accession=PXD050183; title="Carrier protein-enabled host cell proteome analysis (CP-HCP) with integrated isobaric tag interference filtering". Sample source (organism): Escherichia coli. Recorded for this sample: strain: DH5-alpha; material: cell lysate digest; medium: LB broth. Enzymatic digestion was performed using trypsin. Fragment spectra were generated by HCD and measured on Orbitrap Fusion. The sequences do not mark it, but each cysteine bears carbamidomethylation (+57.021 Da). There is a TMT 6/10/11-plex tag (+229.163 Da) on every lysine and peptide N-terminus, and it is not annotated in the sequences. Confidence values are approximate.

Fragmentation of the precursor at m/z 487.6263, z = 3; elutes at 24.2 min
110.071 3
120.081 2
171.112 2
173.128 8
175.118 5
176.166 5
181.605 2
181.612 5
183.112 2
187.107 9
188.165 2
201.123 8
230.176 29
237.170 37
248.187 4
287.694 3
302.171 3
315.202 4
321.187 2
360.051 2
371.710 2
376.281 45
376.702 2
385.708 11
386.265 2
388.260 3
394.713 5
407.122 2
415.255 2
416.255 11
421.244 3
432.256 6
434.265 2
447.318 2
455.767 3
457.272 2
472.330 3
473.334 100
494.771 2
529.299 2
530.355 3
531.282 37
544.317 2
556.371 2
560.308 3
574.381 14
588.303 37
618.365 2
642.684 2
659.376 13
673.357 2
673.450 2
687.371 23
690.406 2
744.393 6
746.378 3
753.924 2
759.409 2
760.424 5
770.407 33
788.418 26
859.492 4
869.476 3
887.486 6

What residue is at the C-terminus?
Residue: lysine (K).

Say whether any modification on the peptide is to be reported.
Reportable modification: yes; deamidation on N2.

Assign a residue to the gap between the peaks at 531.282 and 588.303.
The peaks are 57.021 apart, matching glycine (G) with residue mass 57.021.

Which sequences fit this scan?
- WN(deam)GVTVTPK, probability 0.99

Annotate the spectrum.
y2 2+ (237.170), y3 2+ (287.694), y1 (376.281), a1 (388.260), b1 (416.255), y2 (473.334), b2 (531.282), y3-H2O (556.371), a3 (560.308), y3 (574.381), b3 (588.303), a4 (659.376), y4 (673.450), b4 (687.371), a5 (760.424), b5-H2O (770.407), b5 (788.418), a6 (859.492), b6-H2O (869.476), b6 (887.486)

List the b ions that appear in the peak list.
b1, b2, b3, b4, b5 and b6.

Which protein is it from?
Protein YgiW (ygiW, P0ADU6), residues 94 to 102.

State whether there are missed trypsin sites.
None were missed.

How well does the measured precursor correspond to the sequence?
Calculation gives m/z 487.6220, hence an error of +8.9 ppm.